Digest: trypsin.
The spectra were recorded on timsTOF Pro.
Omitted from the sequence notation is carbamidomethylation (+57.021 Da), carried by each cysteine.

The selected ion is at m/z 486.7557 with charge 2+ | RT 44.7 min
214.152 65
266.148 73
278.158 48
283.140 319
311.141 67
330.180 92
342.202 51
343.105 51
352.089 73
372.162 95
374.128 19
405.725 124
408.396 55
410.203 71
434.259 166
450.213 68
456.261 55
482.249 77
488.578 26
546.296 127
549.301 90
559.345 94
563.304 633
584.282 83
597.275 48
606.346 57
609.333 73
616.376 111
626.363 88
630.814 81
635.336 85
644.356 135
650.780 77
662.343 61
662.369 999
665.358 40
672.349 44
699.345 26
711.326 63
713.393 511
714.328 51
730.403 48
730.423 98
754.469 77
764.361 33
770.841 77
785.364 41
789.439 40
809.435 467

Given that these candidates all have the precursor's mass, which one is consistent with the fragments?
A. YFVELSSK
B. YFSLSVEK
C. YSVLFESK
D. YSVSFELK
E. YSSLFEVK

Best fit: A
Matched b and y ions by option: 6 for A, 3 for B, 1 for C, 2 for D and 1 for E.

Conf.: 98%
Annotated peaks: a2 (283.140), b2 (311.141), int(VEL) (342.202), b3 (410.203), y4 (434.259), y5 (563.304), y6-H2O (644.356), y6 (662.369), y7 (809.435)